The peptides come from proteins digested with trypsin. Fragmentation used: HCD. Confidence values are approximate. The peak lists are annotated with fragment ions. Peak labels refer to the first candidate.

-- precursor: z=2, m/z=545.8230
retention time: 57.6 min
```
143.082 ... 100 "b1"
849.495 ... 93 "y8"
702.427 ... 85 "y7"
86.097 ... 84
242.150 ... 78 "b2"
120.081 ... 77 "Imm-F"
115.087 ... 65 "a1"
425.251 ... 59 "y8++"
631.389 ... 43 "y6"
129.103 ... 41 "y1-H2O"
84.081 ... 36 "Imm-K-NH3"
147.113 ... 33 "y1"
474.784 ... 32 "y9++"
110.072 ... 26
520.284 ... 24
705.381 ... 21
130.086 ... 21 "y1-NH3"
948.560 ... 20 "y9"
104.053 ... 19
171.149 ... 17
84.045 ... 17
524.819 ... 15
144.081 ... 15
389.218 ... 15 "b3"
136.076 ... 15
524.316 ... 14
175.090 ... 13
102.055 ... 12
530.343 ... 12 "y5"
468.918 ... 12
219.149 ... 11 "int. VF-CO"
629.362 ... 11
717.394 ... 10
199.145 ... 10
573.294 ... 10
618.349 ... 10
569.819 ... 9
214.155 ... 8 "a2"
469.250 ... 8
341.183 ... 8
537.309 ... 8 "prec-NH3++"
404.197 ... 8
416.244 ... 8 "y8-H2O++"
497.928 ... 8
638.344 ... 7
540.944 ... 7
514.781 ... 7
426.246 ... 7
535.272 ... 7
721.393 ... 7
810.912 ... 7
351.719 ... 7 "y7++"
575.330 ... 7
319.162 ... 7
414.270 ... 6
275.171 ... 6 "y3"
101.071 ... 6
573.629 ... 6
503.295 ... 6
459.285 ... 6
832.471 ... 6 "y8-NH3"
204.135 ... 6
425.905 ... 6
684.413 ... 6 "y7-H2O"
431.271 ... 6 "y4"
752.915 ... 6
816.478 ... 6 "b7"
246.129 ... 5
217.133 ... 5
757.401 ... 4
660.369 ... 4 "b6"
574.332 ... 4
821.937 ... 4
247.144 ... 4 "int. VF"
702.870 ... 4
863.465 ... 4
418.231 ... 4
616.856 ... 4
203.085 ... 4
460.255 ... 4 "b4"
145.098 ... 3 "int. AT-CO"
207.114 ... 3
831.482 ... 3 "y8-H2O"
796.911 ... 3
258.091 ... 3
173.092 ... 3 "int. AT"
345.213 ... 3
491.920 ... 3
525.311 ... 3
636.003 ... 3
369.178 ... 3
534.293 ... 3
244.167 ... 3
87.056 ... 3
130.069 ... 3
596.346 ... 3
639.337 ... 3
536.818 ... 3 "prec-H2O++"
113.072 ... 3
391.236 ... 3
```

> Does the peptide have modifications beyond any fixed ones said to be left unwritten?
Yes - carbamylation on the N-terminus.

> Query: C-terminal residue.
Lysine, i.e. K.

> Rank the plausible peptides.
  [Carbamyl]-VVFATVRGAK (confident)

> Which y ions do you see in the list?
y1, y3, y4, y5, y6, y7, y8 and y9.

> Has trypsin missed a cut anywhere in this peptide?
Missed cleavage count: 1; located after R7.